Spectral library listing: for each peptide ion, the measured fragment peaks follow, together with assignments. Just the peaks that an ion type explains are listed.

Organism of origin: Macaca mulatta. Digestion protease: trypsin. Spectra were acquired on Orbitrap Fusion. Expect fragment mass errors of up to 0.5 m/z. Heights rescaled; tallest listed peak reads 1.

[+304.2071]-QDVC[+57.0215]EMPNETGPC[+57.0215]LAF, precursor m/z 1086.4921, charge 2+
1067.5(1.00) <b6>; 1068.5(0.56) <b6 13C>; 1105.5(0.55) <y10>; 1106.5(0.42) <y10 13C>; 1508.7(0.26) <b10>;
936.5(0.23) <b5>; 1509.7(0.21) <b10 13C>; 1407.7(0.16) <b9>; 1565.7(0.15) <b11>; 664.3(0.13) <y6>;
1236.6(0.12) <y11>; 1408.6(0.11) <b9 13C>; 647.4(0.10) <b3>; 1566.7(0.10) <b11 13C>; 937.4(0.09) <b5 13C>;
765.4(0.09) <y7>; 807.4(0.07) <b4>; 1278.6(0.06) <b8>; 1525.6(0.05) <y13>; 607.3(0.05) <y5>;
1526.7(0.05) <y13 13C>; 665.3(0.04) <y6 13C>; 648.3(0.04) <b3 13C>; 894.4(0.04) <y8>; 766.4(0.04) <y7 13C>;
1279.6(0.04) <b8 13C>; 1365.7(0.03) <y12>; 548.2(0.03) <b2>; 433.3(0.03) <b1>
Assignment confidence: confident, 99%